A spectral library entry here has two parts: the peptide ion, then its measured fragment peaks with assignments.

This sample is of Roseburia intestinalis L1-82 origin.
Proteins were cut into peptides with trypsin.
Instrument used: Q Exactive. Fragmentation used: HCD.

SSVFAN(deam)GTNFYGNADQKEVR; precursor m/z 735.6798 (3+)
157.061 ... 10 [b2-H2O]
158.092 ... 11 [y1-NH3]
159.113 ... 6 [internal SV-CO]
175.071 ... 23 [b2]
175.119 ... 31 [y1]
186.087 ... 16 [internal NA]
187.108 ... 6 [internal SV]
191.118 ... 16 [internal FA-CO]
200.103 ... 7
214.155 ... 7
216.098 ... 12 [internal TN]
219.113 ... 15 [internal FA]
219.149 ... 26 [internal VF-CO]
229.119 ... 8 [internal EV]
238.082 ... 6
247.144 ... 11 [internal VF]
256.093 ... 7
256.129 ... 93 [b3-H2O]
262.119 ... 6 [internal NF]
274.139 ... 32 [b3]
274.187 ... 36 [y2]
297.119 ... 12
314.146 ... 72
357.177 ... 7
371.120 ... 7
388.147 ... 8 [internal N(deam)GTN]
403.230 ... 18 [y3]
421.209 ... 8 [b4]
427.230 ... 12
508.761 ... 6 [y9^2+]
518.190 ... 8
531.326 ... 9 [y4]
535.217 ... 7
558.336 ... 25
590.793 ... 8
626.856 ... 11
629.372 ... 18
641.326 ... 9
659.384 ... 32 [y5]
716.404 ... 70
720.849 ... 6 [y12^2+]
721.347 ... 8 [y12^2+ iso1]
771.371 ... 7 [y13^2+]
774.411 ... 17 [y6]
799.880 ... 16 [y14^2+]
815.473 ... 67
845.447 ... 16 [y7]
848.884 ... 12 [y15-NH3^2+]
857.394 ... 27 [y15^2+]
883.912 ... 6 [y16-H2O^2+]
892.914 ... 26 [y16^2+]
914.544 ... 27
959.495 ... 13 [y8]
966.452 ... 8 [y17^2+]
966.951 ... 14 [y17^2+ iso1]
999.481 ... 11 [y9-NH3]
1016.511 ... 73 [y9]
1029.568 ... 100
1142.654 ... 56
1162.555 ... 9 [y10-NH3]
1179.575 ... 65 [y10]
1270.711 ... 8
1326.648 ... 17 [y11]
1440.694 ... 10 [y12]
Certainty: 0.99